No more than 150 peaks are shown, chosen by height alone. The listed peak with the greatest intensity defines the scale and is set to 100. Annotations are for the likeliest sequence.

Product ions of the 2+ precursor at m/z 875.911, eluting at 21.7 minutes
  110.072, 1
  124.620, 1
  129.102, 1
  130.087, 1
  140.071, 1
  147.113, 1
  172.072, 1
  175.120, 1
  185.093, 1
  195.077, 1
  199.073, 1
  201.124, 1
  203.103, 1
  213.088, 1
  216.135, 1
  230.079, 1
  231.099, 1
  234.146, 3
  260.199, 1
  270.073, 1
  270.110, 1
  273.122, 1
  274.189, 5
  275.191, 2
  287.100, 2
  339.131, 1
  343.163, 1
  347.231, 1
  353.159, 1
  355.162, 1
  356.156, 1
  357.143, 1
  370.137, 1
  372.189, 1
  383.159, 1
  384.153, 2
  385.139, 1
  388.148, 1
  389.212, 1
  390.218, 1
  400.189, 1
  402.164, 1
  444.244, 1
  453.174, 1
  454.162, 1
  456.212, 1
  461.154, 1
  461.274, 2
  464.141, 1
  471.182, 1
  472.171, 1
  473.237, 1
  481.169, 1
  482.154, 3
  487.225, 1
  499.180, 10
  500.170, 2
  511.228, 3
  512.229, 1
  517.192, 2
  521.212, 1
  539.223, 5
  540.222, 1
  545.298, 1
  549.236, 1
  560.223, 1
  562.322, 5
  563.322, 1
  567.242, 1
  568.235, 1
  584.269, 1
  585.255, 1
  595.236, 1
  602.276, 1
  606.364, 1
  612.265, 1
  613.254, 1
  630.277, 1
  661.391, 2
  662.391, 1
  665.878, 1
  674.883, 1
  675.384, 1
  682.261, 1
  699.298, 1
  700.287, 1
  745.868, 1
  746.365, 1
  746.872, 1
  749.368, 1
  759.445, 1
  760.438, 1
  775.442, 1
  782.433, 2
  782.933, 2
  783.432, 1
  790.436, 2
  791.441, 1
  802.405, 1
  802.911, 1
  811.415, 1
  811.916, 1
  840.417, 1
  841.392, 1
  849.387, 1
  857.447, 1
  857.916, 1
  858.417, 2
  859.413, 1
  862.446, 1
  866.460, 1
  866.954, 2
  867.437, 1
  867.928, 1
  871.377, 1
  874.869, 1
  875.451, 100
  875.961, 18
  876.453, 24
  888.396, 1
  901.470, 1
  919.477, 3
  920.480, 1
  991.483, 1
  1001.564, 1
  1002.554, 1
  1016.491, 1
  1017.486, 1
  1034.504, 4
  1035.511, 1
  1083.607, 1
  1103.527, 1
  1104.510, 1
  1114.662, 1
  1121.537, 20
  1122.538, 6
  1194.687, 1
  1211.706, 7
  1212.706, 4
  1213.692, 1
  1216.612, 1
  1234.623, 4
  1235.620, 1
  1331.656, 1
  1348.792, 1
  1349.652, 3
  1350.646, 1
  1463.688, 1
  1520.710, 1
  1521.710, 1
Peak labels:
147.113	y1
234.146	y2
347.231	y3
461.274	y4
562.322	y5
661.391	y6
790.436	y7
919.477	y8
1034.504	y9
1121.537	y10
1234.623	y11
1349.652	y12
1463.688	y13
1520.710	y14
231.099	b2
402.164	b4
517.192	b5
630.277	b6
129.102	y1-H2O
130.087	y1-NH3
216.135	y2-H2O
444.244	y4-NH3
545.298	y5-NH3
901.470	y8-H2O
1016.491	y9-H2O
1103.527	y10-H2O
1104.510	y10-NH3
1216.612	y11-H2O
213.088	b2-H2O
270.110	b3-H2O
384.153	b4-H2O
385.139	b4-NH3
499.180	b5-H2O
500.170	b5-NH3
612.265	b6-H2O
613.254	b6-NH3
699.298	b7-H2O
700.287	b7-NH3
203.103	a2
172.072	GN internal
201.124	IS internal
230.079	ND internal
273.122	TGN internal
287.100	GND internal
343.163	NDI internal
388.148	TGND internal
461.154	SDEE internal
563.322	y5 M+1
662.391	y6 M+1
791.441	y7 M+1
920.480	y8 M+1
1017.486	y9-H2O M+1
1035.511	y9 M+1
1122.538	y10 M+1
1235.620	y11 M+1
1350.646	y12 M+1
1521.710	y14 M+1
Proposed peptide: ETGNDISDEEVTNLSK
Confidence: very high
Alternatives: none in contention
Modified residues: none
Elemental formula: C70H115N19O33
Calculated mass: 1749.7905 Da
Backbone bonds with an ion: 14 of 15
From protein: Uncharacterized protein (MMP0448, Q6M025)
Location: 45-60
Measured neutral mass: 1749.807 Da
Stretches of unproven order: E1-T2
Probable second peptide in the scan: ADGSAHPLLEVRDEIK, 2+, precursor 875.47. Ions: y2 260.199, b6 539.223, y6 759.445, b9 862.446, b10 991.483, y8 1001.564, y10 1211.706

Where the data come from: The study's record names Nitratidesulfovibrio vulgaris str. Hildenborough and Methanococcus maripaludis S2. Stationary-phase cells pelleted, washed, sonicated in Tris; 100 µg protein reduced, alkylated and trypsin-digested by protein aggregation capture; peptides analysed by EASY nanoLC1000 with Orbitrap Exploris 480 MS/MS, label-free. The digestion used trypsin. Tandem mass spectra were obtained on Orbitrap Exploris 480 by means of HCD fragmentation.